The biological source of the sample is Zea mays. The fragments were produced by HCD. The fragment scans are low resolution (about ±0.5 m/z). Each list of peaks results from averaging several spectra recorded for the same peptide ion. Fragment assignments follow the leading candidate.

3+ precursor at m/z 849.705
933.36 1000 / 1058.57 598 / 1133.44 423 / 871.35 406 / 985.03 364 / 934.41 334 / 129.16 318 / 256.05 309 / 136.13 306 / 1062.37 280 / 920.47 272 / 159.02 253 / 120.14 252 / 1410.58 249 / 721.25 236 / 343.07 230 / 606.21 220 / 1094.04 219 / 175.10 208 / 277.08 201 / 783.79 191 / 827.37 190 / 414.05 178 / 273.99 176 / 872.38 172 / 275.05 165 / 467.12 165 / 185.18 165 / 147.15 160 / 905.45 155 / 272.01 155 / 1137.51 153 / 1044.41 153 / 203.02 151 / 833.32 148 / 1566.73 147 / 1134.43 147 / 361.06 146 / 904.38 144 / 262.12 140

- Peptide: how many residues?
  Residue count: 24.

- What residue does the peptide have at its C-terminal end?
  The residue is lysine (K).

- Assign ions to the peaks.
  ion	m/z
immonium F	120.14
y1-18	129.16
immonium Y	136.13
y1	147.15
b2	159.02
b3-18	256.05
y2	262.12
b3	273.99
b4-18	343.07
b4	361.06
b5-18	414.05
y8^2+	467.12
y5	606.21
y6	721.25
y14^2+	783.79
y15^2+	833.32
y17^2+	920.47
y8	933.36
y8 M+1	934.41
y18^2+	985.03
y9-18	1044.41
y19^2+	1058.57
y9	1062.37
y20^2+	1094.04
y10	1133.44
y10 M+1	1134.43
b12 or y21^2+	1137.51
y12	1410.58
y14	1566.73

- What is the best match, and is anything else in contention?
  ASDSAFESSVGVNYAEPDDSEKDK, probability 0.99

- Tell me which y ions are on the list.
  y1, y2, y5, y6, y8, y9, y10, y12, y14, y15, y17, y18, y19 and y20.

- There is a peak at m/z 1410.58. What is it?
  The peak at m/z 1410.58 is the ion y12, which here means the last 12 residues (NYAEPDDSEKDK), charge 1+.

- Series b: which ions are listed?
  b2, b3 and b4.

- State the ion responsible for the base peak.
  The ion at m/z 933.36 is y8, corresponding to the last 8 residues (PDDSEKDK), charge 1+.